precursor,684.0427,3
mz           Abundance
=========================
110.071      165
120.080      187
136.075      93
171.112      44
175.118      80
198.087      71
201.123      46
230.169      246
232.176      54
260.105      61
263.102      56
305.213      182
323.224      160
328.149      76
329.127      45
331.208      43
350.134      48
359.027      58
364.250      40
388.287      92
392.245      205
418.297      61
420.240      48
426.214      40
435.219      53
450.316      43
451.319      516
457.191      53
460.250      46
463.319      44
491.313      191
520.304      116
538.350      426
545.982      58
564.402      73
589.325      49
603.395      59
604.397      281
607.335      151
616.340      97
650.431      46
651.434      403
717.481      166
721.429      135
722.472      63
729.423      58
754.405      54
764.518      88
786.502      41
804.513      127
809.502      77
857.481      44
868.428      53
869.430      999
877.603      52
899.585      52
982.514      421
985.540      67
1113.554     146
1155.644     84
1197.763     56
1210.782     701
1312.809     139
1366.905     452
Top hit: (+304.21)-SQSFDIMQSAISK(+304.21)
Assignment confidence: firm, 99%
Chemical formula: C77[13C]14H150N18[15N]4O28S | Explained intensity: 47% | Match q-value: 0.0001 | From protein: Testis-expressed protein 10 (Tex10, Q3URQ0) | Observed mass: 2049.106 Da | Residues the ladder does not order: none
Annotation: b5 869.430, y1 451.319, y2 538.350, b6 982.514, y3 651.434, b1 392.245, imm(F) 120.080, tag ion 305.213, b3 607.335, b7 1113.554, b2 520.304, y5 809.502, y4 722.472, int. MQ 260.105, int. FD 263.102, b4 754.405, b3-H2O 589.325, int. SFD 350.134, int. IS 201.123, a1 364.250
Probably co-isolated: (+304.21)-SVIISIK(+304.21) [z=2] - b2 491.313, y2 564.402, b3 604.397, b4 717.481, y4 764.518, b5 804.513, y5 877.603

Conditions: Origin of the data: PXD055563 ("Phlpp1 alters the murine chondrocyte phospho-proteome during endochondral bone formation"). Sample source (organism): Mus musculus. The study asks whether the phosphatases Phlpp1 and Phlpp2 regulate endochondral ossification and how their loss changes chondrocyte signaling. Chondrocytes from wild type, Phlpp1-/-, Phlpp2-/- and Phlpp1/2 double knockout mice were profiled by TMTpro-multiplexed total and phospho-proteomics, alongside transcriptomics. Experimental condition: material: chondrocytes; extract: total protein (unenriched); fraction: 11. Protease: trypsin. The instrument used was Orbitrap Fusion Lumos.